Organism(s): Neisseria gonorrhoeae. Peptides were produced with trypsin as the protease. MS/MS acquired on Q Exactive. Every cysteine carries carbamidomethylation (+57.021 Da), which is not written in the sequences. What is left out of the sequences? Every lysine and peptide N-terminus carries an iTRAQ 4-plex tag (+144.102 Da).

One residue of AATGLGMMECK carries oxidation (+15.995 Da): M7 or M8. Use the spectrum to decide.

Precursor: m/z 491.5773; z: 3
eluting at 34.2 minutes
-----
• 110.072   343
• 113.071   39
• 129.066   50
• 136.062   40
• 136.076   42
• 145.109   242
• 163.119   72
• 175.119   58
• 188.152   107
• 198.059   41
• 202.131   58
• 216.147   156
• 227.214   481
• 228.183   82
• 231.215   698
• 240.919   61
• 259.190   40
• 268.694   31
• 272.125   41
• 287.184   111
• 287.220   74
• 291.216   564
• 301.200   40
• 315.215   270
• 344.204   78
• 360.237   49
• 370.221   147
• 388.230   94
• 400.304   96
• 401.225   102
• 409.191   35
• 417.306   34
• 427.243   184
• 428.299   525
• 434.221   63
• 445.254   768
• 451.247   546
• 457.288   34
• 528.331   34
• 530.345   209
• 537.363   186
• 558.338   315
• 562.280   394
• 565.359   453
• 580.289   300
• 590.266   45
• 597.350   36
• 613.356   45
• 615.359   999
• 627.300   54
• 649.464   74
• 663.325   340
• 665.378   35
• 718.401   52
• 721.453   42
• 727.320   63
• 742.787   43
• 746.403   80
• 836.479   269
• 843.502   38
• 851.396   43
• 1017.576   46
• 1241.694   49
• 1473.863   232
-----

Looking at y4 at 727.320 and b7 at 746.403, the match is with M8, not with M7. The answer is M8, corresponding to AATGLGMM[Oxidation]ECK.

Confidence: 99%
Fragment ions:
m/z 145.109: tag ion
m/z 188.152: a1
m/z 216.147: b1
m/z 259.190: a2
m/z 287.184: b2
m/z 291.216: y1
m/z 360.237: a3
m/z 370.221: b3-H2O
m/z 388.230: b3
m/z 427.243: b4-H2O
m/z 434.221: y2-NH3
m/z 445.254: b4
m/z 451.247: y2
m/z 530.345: a5
m/z 558.338: b5
m/z 562.280: y3-H2O
m/z 580.289: y3
m/z 597.350: b6-H2O
m/z 615.359: b6
m/z 663.325: y4-CH4SO
m/z 718.401: a7
m/z 727.320: y4
m/z 746.403: b7